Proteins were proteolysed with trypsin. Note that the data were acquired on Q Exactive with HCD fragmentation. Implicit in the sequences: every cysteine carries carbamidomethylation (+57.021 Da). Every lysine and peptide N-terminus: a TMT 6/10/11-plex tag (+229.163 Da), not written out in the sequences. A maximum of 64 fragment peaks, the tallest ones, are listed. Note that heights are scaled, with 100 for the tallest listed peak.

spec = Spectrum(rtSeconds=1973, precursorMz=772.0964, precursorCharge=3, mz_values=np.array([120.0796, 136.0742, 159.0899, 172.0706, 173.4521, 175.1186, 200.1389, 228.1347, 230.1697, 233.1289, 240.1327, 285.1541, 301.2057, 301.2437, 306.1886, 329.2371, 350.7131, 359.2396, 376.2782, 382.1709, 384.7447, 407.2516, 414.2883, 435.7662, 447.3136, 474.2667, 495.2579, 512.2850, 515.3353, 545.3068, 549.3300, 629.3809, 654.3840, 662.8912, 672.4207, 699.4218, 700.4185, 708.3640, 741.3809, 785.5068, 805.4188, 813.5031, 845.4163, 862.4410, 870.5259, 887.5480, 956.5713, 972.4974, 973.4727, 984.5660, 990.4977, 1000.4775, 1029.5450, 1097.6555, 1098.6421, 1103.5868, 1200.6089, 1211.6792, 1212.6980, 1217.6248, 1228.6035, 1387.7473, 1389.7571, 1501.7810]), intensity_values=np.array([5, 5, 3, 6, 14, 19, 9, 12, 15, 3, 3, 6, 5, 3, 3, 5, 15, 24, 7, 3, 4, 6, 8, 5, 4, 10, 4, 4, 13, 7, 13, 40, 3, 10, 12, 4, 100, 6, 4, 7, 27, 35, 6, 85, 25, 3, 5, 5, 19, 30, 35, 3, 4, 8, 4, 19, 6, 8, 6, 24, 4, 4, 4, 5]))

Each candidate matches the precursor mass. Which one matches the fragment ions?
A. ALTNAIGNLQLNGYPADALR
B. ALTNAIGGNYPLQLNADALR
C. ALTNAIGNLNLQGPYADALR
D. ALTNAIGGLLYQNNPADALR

(C)
Matched b and y ions by option: 17 for A, 13 for B, 20 for C and 13 for D.

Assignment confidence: near certain
Assigned peaks:
ion	m/z
imm(Y)	136.0742
int(GN)	172.0706
y1	175.1186
int(NL-CO)	200.1389
int(NL)	228.1347
cleaved tag	230.1697
int(IGN)	285.1541
b1	301.2057
y3	359.2396
b2	414.2883
y4	474.2667
b3	515.3353
y5	545.3068
b4	629.3809
a5	672.4207
b5	700.4185
y6	708.3640
a6	785.5068
y7	805.4188
b6	813.5031
y8-NH3	845.4163
y8	862.4410
b7	870.5259
a8	956.5713
y9-H2O	972.4974
y9-NH3	973.4727
b8	984.5660
y9	990.4977
b9	1097.6555
y10	1103.5868
y11-NH3	1200.6089
y11	1217.6248
y14	1501.7810